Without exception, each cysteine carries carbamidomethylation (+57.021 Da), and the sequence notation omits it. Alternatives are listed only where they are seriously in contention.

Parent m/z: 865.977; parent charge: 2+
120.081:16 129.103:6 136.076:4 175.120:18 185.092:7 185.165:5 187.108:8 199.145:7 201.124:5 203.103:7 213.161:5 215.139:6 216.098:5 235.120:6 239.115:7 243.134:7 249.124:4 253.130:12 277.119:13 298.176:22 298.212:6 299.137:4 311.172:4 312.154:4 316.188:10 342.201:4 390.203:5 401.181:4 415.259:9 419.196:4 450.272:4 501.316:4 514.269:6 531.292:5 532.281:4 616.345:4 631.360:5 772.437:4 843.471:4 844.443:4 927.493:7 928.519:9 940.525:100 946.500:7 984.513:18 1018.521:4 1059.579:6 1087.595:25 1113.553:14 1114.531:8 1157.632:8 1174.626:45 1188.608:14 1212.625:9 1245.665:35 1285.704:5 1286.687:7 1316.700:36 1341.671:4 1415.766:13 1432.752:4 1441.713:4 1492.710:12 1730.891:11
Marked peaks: imm(F) at 120.08 | y1 at 175.12 | b2-H2O at 185.09 | int(IV-CO) at 185.17 | int(VV) at 199.15 | b2 at 203.10 | int(IV) at 213.16 | int(TI) at 215.14 | b3-H2O at 298.18 | int(PGGV) at 311.17 | b3 at 316.19 | y4-NH3 at 401.18 | b4 at 415.26 | y5-NH3 at 514.27 | y5 at 531.29 | y9 at 843.47 | b10-H2O at 927.49 | y10 at 940.53 | b11-H2O at 984.51 | y11 at 1087.60 | y12 at 1174.63 | y13 at 1245.67 | y14 at 1316.70 | y15 at 1415.77
Candidate: TTIVAASFPGGVVLAGDR
Probability: 0.99
Modified residues: none
Formula: C77H127N21O24
Calculated mass: 1729.9363 Da
Explained intensity: 61%
Bond coverage: 10 of 17
From protein: Proteasome subunit beta (prcB, A0ABY3ZBB1)
Position in protein: 31-48
Species: Streptomyces rimosus
Termini: one end was not made by the enzyme

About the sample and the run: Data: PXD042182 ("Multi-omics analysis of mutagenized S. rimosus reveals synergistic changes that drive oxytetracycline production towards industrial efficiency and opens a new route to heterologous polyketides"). Source species: Streptomyces rimosus subsp. rimosus. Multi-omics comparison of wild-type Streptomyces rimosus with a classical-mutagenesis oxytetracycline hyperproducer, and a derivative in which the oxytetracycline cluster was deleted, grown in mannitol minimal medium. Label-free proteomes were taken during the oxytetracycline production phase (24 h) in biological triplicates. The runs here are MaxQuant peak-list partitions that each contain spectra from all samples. Sample details: material: cells. The sample was digested using trypsin. Analysis was carried out on Q Exactive HF. The peak lists were processed by MaxQuant, which moves fragments of known charge to their 1+ m/z.